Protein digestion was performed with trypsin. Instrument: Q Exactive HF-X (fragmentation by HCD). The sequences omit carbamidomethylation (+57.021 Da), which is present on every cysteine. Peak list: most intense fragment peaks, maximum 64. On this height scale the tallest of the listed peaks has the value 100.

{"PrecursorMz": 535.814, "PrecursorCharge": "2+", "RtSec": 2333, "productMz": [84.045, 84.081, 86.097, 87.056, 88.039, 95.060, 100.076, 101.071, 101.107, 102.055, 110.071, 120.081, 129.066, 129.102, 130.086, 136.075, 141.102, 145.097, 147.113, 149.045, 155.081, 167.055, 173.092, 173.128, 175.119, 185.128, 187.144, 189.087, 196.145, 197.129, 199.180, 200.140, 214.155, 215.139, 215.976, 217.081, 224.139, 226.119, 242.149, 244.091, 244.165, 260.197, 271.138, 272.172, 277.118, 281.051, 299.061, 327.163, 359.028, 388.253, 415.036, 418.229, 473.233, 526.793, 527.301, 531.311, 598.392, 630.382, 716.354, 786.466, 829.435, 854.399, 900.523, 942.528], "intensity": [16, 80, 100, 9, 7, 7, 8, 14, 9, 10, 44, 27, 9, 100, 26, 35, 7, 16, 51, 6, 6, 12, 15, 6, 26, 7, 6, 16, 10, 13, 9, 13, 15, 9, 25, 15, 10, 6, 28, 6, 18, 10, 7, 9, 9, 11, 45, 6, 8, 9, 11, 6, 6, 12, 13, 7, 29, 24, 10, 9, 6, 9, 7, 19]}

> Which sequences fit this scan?
* KTQDPIAGLK, confident, 99%

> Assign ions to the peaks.
| m/z | ion |
|---|---|
| 86.097 | L/I immonium |
| 129.102 | y1-H2O |
| 84.081 | K-NH3 immonium |
| 147.113 | y1 |
| 598.392 | y6 |
| 242.149 | IAG internal |
| 130.086 | y1-NH3 |
| 942.528 | y9 |
| 84.045 | Q-NH3 immonium |
| 101.071 | Q immonium |
| 527.301 | prec-NH3^2+ |
| 260.197 | y2 |
| 101.107 | a1 |
| 388.253 | y4 |
| 88.039 | D immonium |
| 473.233 | b4 |
Probable co-eluting peptide: ATNGVVLAAEK (2+, m/z 536.81): b2 173.092, y4 418.229, y5 531.311, y6 630.382, y8 786.466